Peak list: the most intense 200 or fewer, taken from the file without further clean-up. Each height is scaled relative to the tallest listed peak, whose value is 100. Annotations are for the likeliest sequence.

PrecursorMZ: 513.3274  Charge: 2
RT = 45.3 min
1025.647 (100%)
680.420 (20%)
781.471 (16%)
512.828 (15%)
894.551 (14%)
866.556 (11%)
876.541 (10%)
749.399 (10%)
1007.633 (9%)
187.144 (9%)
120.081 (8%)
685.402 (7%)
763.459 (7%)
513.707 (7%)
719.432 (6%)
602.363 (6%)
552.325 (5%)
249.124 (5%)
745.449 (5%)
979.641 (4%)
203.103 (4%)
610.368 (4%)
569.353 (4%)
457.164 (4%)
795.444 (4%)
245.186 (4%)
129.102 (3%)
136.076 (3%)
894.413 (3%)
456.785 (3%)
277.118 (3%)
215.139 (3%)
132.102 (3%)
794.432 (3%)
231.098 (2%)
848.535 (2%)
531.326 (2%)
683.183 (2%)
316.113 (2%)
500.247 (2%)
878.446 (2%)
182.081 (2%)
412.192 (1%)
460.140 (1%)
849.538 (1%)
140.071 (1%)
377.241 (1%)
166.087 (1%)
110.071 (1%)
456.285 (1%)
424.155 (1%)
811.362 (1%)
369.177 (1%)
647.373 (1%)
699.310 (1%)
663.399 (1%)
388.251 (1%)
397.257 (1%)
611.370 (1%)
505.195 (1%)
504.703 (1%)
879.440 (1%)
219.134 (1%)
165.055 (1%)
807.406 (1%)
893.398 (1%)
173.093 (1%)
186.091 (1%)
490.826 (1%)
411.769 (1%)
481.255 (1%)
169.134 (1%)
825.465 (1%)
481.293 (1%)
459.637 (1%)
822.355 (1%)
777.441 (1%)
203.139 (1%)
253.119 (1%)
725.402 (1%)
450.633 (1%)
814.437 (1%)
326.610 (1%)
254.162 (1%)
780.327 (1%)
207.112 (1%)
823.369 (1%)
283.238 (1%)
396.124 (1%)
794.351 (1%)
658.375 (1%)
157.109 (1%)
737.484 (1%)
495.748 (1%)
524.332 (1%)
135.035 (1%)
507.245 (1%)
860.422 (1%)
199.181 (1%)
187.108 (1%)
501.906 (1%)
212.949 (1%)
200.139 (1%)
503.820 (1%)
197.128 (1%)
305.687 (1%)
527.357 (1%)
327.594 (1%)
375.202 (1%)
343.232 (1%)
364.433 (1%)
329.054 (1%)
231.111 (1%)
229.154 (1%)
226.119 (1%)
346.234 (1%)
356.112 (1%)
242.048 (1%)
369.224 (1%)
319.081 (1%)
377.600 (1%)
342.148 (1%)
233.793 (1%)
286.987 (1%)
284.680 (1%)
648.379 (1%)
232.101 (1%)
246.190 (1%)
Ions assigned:
132.102 → y1
245.186 → y2
346.234 → y3
254.162 → b2
481.293 → b4
552.325 → b5
680.420 → b6
781.471 → b7
894.551 → b8
229.154 → y4-17^2
527.357 → y5-18
663.399 → b6-17
763.459 → b7-18
876.541 → b8-18
524.332 → a5
866.556 → a8
1025.647 → p
343.232 → int KTL
246.190 → y2 M+1
Call: RPQVAKTLL, probability 0.75 / KGTKHKTIL, probability 0.25
The fragments do not clearly separate these candidates.
Probably mixed in: FEM[+15.9949]ATRAAL (2+), giving y2 203.139, b2 277.118, b3 424.155, y5 531.326, y6 602.363, y7 749.399, y8 878.446, b8 894.413

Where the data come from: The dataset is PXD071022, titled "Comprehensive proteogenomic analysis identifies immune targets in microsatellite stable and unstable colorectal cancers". The material is from Homo sapiens. Experimental condition: material: primary tumor tissue (colon); clinical group: colorectal adenocarcinoma; extract: HLA class I peptides (W6/32 immunoprecipitation). These peptides were analyzed without prior protease digestion. The instrument was Orbitrap Ascend.